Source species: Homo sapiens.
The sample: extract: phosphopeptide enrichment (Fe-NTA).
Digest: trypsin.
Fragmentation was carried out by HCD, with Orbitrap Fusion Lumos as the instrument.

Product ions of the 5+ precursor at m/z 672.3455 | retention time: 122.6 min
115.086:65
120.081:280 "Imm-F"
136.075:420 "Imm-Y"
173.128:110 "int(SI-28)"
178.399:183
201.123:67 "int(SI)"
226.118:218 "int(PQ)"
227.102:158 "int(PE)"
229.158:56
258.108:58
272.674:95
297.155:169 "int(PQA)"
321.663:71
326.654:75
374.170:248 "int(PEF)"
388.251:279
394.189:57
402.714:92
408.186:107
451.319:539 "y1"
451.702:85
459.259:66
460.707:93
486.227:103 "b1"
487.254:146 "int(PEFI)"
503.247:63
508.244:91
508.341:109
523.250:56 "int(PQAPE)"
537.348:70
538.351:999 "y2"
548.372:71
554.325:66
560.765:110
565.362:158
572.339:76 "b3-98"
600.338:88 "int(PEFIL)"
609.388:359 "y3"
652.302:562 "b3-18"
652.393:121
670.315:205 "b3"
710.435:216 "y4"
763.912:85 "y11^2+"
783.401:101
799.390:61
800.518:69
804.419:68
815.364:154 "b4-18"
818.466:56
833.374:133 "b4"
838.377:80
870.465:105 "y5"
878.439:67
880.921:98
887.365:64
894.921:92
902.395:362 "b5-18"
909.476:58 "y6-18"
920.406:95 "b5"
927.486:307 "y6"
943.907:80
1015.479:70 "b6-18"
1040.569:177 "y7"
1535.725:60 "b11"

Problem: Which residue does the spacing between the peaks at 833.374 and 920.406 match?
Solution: A gap of 87.032 fits serine (S), residue mass 87.032.

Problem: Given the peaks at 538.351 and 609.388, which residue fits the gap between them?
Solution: Taking the difference yields 71.037, in agreement with alanine (A), residue mass 71.037.

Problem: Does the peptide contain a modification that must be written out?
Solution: Yes. Modification list: a TMTpro tag on the N-terminus, phosphorylation on T1, carbamidomethylation on C21 and a TMTpro tag on K25.

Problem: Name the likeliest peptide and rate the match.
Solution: (tmtpro)-T(ph)PSYSISSTLNPQAPEFILGC(cam)TASK(tmtpro)
How sure: near certain